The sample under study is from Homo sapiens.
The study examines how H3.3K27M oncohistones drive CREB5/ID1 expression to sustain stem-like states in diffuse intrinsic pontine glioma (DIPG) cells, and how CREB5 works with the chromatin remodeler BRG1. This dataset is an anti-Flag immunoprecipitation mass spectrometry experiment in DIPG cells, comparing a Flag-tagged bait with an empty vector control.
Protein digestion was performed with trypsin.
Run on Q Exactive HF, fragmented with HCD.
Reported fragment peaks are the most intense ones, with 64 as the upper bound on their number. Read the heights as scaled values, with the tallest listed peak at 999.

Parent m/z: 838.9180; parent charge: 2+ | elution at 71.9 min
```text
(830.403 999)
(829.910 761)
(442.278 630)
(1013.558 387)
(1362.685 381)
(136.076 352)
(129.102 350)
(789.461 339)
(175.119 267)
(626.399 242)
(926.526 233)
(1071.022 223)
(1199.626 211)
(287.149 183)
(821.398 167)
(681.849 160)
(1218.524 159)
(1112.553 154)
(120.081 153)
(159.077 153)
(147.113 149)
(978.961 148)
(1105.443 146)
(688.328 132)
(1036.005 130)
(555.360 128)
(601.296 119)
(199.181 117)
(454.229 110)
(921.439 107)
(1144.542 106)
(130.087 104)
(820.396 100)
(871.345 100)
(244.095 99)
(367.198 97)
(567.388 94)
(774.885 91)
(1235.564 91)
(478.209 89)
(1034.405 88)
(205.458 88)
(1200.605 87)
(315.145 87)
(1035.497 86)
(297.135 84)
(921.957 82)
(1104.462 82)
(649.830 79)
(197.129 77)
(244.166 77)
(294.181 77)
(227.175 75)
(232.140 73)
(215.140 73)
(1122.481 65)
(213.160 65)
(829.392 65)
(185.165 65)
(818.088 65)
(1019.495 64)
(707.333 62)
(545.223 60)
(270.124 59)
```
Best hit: QWYE(cam)SHYALPLGR (90%)
Molecular formula: C78H109N21O21; Monoisotopic mass: 1675.8107 Da; Mass error: +6.4 ppm; Intensity explained: 61%; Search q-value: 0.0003; From protein: Small ribosomal subunit protein eS8 (RPS8, P62241); Protein positions: 111-123; Observed mass: 1675.821 Da
Matched peaks: imm(Y) 136.076, y1 175.119, y2 232.140, a2 287.149, b2-H2O 297.135, b2 315.145, y4 442.278, b3 478.209, y5 555.360, y6 626.399, y11(2+) 681.849, y12(2+) 774.885, y7 789.461, precursor-H2O(2+) 829.910, precursor-NH3(2+) 830.403, b6-NH3 871.345, y8 926.526, y9 1013.558, b7-NH3 1034.405, b8-H2O 1104.462, b8-NH3 1105.443, b8 1122.481, y10 1199.626, b9-NH3 1218.524, b9 1235.564, y11 1362.685